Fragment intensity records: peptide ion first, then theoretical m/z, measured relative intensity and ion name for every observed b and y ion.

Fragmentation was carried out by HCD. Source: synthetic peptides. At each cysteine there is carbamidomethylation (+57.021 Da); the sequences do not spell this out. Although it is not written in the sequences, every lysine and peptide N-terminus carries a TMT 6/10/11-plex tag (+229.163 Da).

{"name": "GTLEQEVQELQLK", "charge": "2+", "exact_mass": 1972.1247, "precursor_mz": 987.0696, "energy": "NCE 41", "peakList": [[287.192,0.260,"b1"],[376.276,0.740,"y1"],[388.239,0.620,"b2"],[489.360,0.460,"y2"],[501.323,0.450,"b3"],[617.418,0.270,"y3"],[630.366,0.770,"b4"],[730.502,0.170,"y4"],[758.425,0.540,"b5"],[887.467,1.000,"b6"],[986.536,0.380,"b7"],[1114.594,0.280,"b8"],[1243.637,0.270,"b9"],[1343.773,0.020,"y9"],[1356.721,0.080,"b10"],[1484.779,0.040,"b11"]]}

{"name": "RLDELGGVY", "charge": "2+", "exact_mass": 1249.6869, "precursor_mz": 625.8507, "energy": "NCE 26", "peakList": [[182.081,0.220,"y1"],[281.150,0.070,"y2"],[338.171,0.020,"y3"],[372.216,0.060,"b4^2+"],[386.271,0.030,"b1"],[395.193,0.020,"y4"],[428.758,0.050,"b5^2+"],[457.269,0.070,"b6^2+"],[485.780,0.320,"b7^2+"],[508.277,0.020,"y5"],[535.314,1.000,"b8^2+"],[614.382,0.190,"b3"],[637.319,0.050,"y6"],[743.425,0.080,"b4"],[856.509,0.070,"b5"],[913.530,0.090,"b6"],[970.552,0.260,"b7"],[1069.620,0.210,"b8"]]}

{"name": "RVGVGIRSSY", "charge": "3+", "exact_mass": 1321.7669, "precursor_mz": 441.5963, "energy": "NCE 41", "peakList": [[182.081,0.660,"y1"],[193.639,0.430,"b1^2+"],[243.174,0.010,"b2^2+"],[269.113,0.180,"y2"],[271.684,0.150,"b3^2+"],[321.218,0.080,"b4^2+"],[349.729,1.000,"b5^2+"],[356.145,0.020,"y3"],[406.271,0.390,"b6^2+"],[484.322,0.050,"b7^2+"],[512.246,0.220,"y4"],[527.838,0.040,"b8^2+"],[625.330,0.130,"y5"],[641.430,0.060,"b4"],[682.352,1.000,"y6"],[698.451,0.250,"b5"],[781.420,0.110,"y7"],[811.535,0.100,"b6"],[838.442,0.270,"y8"],[937.510,0.140,"y9"]]}

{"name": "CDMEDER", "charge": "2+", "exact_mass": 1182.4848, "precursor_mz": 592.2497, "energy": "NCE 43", "peakList": [[175.119,0.590,"y1"],[304.162,1.000,"y2"],[505.228,0.130,"b2"],[636.268,0.070,"b3"],[679.272,0.070,"y5"],[765.311,0.070,"b4"],[880.338,0.220,"b5"]]}

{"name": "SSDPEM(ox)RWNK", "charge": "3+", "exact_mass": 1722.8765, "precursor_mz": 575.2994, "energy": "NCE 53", "peakList": [[317.202,0.190,"b1"],[404.234,0.160,"b2"],[416.753,0.040,"y4^2+"],[490.319,0.220,"y2"],[519.261,1.000,"b3"],[616.314,0.040,"b4"],[676.398,0.110,"y3"],[745.357,0.050,"b5"]]}